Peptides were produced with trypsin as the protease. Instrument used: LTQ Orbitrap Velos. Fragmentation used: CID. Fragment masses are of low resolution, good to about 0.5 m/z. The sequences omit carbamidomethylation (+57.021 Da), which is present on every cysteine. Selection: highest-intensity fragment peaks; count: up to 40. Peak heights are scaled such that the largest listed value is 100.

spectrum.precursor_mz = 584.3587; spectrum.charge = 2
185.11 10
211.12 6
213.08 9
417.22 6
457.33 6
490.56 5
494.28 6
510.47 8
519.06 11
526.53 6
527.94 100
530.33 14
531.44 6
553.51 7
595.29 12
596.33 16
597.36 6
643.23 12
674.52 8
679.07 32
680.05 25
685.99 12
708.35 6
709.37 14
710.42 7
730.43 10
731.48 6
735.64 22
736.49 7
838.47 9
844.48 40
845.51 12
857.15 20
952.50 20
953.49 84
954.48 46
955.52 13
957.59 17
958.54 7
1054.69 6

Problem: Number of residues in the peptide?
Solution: Residues: 11.

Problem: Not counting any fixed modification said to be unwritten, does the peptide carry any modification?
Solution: None.

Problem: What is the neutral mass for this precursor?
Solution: 1166.703 Da, calculated as (m/z − 1.00728) × 2.

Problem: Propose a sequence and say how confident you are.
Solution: IPINSIINVGK
Reliability: very high, 99%
Alternatives: none

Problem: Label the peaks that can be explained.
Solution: 211.12 b2; 417.22 y4; 527.94 y10(2+); 530.33 y5; 531.44 y5 isotope; 730.43 y7; 731.48 y7 isotope; 844.48 y8; 845.51 y8 isotope; 957.59 y9; 958.54 y9 isotope; 1054.69 y10

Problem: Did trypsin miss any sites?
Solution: No site was missed.